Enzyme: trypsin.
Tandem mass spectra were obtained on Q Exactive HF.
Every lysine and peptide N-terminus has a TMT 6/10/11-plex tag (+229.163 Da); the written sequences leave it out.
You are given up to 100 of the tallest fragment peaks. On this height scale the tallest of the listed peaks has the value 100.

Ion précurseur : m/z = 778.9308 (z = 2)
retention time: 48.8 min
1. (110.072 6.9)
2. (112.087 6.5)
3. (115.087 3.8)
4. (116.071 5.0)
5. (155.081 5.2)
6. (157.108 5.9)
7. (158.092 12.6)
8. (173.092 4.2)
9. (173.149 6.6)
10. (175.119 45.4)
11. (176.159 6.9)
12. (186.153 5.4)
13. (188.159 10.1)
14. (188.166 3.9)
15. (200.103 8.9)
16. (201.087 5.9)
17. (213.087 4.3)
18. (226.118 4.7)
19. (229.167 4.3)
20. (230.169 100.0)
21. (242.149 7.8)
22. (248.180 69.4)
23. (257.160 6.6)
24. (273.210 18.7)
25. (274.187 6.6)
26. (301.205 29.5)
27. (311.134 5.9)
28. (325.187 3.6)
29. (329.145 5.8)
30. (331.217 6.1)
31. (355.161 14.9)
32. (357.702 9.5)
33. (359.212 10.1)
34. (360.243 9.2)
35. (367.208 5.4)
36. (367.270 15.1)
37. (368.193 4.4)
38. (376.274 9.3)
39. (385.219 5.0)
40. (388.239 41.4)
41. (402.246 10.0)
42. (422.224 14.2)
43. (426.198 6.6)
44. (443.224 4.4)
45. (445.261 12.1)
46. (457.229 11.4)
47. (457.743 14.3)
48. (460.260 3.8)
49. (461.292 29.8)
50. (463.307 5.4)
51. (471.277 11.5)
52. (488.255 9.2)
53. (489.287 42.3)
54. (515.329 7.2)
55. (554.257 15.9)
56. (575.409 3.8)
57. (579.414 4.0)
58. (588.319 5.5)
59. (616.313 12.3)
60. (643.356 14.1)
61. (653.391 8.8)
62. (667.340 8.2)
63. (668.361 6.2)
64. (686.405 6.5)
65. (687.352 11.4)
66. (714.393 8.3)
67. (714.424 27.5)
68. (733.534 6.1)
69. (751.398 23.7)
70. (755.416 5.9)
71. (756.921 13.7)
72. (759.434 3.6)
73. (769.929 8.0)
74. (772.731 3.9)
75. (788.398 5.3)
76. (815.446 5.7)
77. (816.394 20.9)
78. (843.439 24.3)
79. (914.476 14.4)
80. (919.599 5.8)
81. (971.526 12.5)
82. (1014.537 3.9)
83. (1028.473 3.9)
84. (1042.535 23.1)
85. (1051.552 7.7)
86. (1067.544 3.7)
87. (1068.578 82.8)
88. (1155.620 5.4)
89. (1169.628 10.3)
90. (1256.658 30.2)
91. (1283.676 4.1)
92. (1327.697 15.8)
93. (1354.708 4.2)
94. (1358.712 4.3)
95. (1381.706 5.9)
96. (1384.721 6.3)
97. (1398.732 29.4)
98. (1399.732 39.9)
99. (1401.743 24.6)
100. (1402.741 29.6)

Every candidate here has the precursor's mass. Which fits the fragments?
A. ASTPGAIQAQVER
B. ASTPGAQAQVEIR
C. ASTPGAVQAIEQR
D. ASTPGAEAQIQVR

Best fit: D

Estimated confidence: very strong
Ions assigned:
y_1 +R	175.12
y_2 +V	274.19
y_3 +Q	402.25
y_4 +I	515.33
y_6 +AQ	714.42
y_9 +GAE	971.53
y_10 +P	1068.58
y_11 +T	1169.63
y_12 +S	1256.66
b_1 +A	301.21
b_2 +S	388.24
b_3 +T	489.29
b_5 +PG	643.36
b_6 +A	714.39
b_7 +E	843.44
b_8 +A	914.48
b_9 +Q	1042.54
b_10 +I	1155.62
b_11 +Q	1283.68
y_1-H2O	157.11
y_1-NH3	158.09
y_2-NH3	257.16
y_3-NH3	385.22
y_10-NH3	1051.55
b_3-H2O	471.28
a_1	273.21
a_2	360.24
a_3	461.29
a_6	686.41
a_7	815.45
a_9	1014.54
precursor-H2O²⁺	769.93
internal PG	155.08
internal AE-CO	173.09
internal AQ	200.10
internal AE	201.09
internal PGA	226.12
internal QI	242.15
internal EAQ-H2O	311.13
internal EAQ	329.15
internal PGAE	355.16
internal PGAEA	426.20
internal PGAEAQ	554.26
Imm-R-NH3	112.09
tag ion	230.17